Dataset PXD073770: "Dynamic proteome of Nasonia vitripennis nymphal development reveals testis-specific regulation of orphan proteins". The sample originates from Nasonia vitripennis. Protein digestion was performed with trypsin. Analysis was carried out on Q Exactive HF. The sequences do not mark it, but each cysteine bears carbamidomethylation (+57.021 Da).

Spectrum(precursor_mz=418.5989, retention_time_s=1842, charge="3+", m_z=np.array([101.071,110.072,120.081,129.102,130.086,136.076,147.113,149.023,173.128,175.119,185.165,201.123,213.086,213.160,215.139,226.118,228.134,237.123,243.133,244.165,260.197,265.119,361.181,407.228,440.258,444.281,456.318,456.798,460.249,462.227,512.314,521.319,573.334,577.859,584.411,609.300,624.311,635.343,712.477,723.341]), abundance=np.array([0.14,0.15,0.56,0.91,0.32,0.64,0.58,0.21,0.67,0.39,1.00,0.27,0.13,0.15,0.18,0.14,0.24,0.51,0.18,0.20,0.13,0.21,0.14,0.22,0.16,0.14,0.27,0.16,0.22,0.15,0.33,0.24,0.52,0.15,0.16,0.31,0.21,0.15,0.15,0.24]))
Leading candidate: VIETVQKPVLK, 99%
Elemental formula: C58H104N14O16 | Share of listed intensity explained: 40% | Bond coverage: 8 of 10 | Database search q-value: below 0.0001 | Protein match: Plus3 domain-containing protein (A0A7M7T731) | Position in protein: 614-624 | Taxon: Nasonia vitripennis | Neutral mass: 1252.775 Da
Fragment assignments:
y1 147.113
y2 260.197
y4 456.318
y5 584.411
y6 712.477
y8(2+) 456.798
y9(2+) 521.319
y10(2+) 577.859
b2 213.160
y1-H2O 129.102
y1-NH3 130.086
y9-H2O(2+) 512.314
a2 185.165
Imm-Q 101.071
Probable co-eluting peptide: INFTEGR [z=2] - y1 175.119, b2 228.134, y3 361.181, y4 462.227, y5 609.300, y6 723.341